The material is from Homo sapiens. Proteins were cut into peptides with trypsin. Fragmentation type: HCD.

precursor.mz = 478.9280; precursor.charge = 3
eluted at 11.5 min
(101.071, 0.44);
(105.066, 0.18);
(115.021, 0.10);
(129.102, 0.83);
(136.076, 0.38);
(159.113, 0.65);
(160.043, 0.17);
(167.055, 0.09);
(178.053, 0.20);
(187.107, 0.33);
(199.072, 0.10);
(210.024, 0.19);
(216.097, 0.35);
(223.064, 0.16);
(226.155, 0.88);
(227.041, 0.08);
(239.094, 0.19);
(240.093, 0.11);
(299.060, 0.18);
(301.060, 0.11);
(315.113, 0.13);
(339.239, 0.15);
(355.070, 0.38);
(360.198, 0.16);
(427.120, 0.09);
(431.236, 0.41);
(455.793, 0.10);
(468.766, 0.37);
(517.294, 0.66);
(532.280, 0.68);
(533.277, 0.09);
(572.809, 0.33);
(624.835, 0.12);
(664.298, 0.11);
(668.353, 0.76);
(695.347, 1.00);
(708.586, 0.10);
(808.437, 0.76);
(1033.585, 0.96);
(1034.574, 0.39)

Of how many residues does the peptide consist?
A total of 13 residues.

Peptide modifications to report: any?
No.

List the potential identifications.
{"VSSQPKLYTAQGR": "confident"}

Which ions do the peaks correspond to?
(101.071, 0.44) Q immonium;
(105.066, 0.18) unassigned;
(115.021, 0.10) unassigned;
(129.102, 0.83) unassigned;
(136.076, 0.38) Y immonium;
(159.113, 0.65) a2;
(160.043, 0.17) unassigned;
(167.055, 0.09) unassigned;
(178.053, 0.20) unassigned;
(187.107, 0.33) b2;
(199.072, 0.10) unassigned;
(210.024, 0.19) unassigned;
(216.097, 0.35) internal-SQ;
(223.064, 0.16) unassigned;
(226.155, 0.88) internal-PK;
(227.041, 0.08) unassigned;
(239.094, 0.19) unassigned;
(240.093, 0.11) unassigned;
(299.060, 0.18) unassigned;
(301.060, 0.11) unassigned;
(315.113, 0.13) unassigned;
(339.239, 0.15) internal-PKL;
(355.070, 0.38) unassigned;
(360.198, 0.16) y3;
(427.120, 0.09) unassigned;
(431.236, 0.41) y4;
(455.793, 0.10) unassigned;
(468.766, 0.37) y8++;
(517.294, 0.66) y9++;
(532.280, 0.68) y5;
(533.277, 0.09) unassigned;
(572.809, 0.33) y10-NH3++;
(624.835, 0.12) y11++;
(664.298, 0.11) unassigned;
(668.353, 0.76) y12++;
(695.347, 1.00) y6;
(708.586, 0.10) unassigned;
(808.437, 0.76) y7;
(1033.585, 0.96) y9;
(1034.574, 0.39) unassigned

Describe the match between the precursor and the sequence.
Since the calculated m/z is 478.9282, the error works out to -0.4 ppm.

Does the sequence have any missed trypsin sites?
n = 1; after K6.